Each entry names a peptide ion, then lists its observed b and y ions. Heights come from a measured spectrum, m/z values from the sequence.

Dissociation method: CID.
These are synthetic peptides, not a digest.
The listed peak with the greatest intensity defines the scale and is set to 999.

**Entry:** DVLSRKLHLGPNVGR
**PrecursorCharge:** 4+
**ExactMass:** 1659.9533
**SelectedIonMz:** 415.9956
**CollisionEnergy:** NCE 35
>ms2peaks
166.108 <8> y3++
175.119 <9> y1
215.103 <78> b2
223.130 <1> y4++
232.140 <111> y2
271.504 <83> b7+++
271.656 <83> y5++
283.828 <1> y8+++
286.164 <2> b5++
300.167 <15> y6++
317.191 <1> b8+++
321.523 <1> y9+++
328.187 <6> b3
331.209 <63> y3
350.211 <2> b6++
354.885 <5> b9+++
356.709 <40> y7++
364.221 <5> y10+++
373.893 <37> b10+++
406.244 <30> b11+++
406.753 <30> b7++
416.255 <1> y11+++
425.238 <25> y8++
444.258 <68> b12+++
445.252 <96> y4
445.265 <96> y12+++
475.283 <104> b8++
477.281 <450> b13+++
481.780 <12> y9++
482.960 <999> y13+++
496.288 <2> b14+++
531.825 <17> b9++
542.305 <27> y5
545.828 <6> y10++
560.335 <122> b10++
571.320 <3> b5
599.326 <14> y6
608.862 <10> b11++
665.883 <178> b12++
699.415 <1> b6
712.410 <3> y7
715.417 <1> b13++
743.928 <1> b14++
773.470 <1> y14++
812.499 <1> b7
849.469 <1> y8

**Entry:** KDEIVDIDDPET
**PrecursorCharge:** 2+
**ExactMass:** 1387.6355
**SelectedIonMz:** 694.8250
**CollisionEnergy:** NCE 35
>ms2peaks
244.129 <39> b2
249.108 <15> y2
346.161 <493> y3
373.172 <24> b3
407.221 <6> b7++
461.188 <205> y4
486.256 <154> b4
522.248 <16> b9++
570.775 <116> b10++
576.215 <391> y5
585.324 <788> b5
635.296 <600> b11++
689.299 <1> y6
700.351 <97> b6
804.326 <587> y7
813.435 <999> b7
903.394 <215> y8
928.462 <325> b8
1016.478 <25> y9
1043.489 <655> b9
1140.542 <29> b10
1145.521 <8> y10
1260.548 <14> y11
1269.584 <69> b11

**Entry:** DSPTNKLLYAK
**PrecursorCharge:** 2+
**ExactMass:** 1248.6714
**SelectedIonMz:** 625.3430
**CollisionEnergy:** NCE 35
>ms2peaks
203.066 <5> b2
218.150 <31> y2
300.119 <1> b3
322.156 <1> b6++
368.242 <1> y6++
381.213 <64> y3
401.167 <6> b4
425.263 <9> y7++
435.240 <2> b8++
475.787 <21> y8++
494.297 <48> y4
515.210 <126> b5
516.772 <21> b9++
524.313 <809> y9++
552.290 <16> b10++
567.830 <999> y10++
607.381 <155> y5
643.305 <6> b6
735.476 <24> y6
756.389 <27> b7
849.519 <43> y7
869.473 <55> b8
950.567 <43> y8
1032.536 <43> b9
1047.620 <49> y9
1103.573 <45> b10